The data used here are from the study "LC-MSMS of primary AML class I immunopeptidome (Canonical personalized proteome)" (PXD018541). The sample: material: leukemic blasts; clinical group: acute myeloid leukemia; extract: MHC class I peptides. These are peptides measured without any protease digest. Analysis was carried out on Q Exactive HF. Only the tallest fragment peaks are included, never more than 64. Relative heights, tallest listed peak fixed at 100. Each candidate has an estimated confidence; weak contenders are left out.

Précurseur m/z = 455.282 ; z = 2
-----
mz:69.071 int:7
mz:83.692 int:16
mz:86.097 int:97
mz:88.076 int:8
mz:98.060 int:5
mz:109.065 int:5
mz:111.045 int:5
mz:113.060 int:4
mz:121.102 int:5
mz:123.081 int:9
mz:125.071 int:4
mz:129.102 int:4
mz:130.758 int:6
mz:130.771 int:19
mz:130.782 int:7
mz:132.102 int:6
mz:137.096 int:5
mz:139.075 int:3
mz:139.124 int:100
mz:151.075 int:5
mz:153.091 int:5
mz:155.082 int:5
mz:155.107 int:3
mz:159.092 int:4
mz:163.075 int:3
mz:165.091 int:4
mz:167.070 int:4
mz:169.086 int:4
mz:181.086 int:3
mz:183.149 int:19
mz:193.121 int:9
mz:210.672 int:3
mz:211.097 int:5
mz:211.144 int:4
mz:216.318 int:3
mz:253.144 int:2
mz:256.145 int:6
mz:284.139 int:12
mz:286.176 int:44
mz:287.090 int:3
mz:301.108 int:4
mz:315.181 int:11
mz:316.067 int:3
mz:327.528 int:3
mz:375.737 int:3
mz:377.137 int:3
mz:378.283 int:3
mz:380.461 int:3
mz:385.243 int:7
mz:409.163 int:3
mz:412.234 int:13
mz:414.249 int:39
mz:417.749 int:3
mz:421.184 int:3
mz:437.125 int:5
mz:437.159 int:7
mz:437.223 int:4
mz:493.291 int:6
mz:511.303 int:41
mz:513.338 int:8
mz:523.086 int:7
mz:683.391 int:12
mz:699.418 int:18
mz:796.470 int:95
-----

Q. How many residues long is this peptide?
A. Residues: 8.

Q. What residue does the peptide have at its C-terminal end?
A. That is leucine or isoleucine (L/I).

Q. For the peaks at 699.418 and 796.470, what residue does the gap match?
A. gap=97.052; residue=proline (P); residue mass=97.053

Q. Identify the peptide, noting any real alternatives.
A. IPWKVPGL (confident)

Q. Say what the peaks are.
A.
y1: 132.10
y3: 286.18
y4: 385.24
y5: 513.34
y6: 699.42
y7: 796.47
b2: 211.14
a2: 183.15
internal PWK: 412.23
internal WKV: 414.25
internal PWKV: 511.30
imm(L/I): 86.10
imm(W): 159.09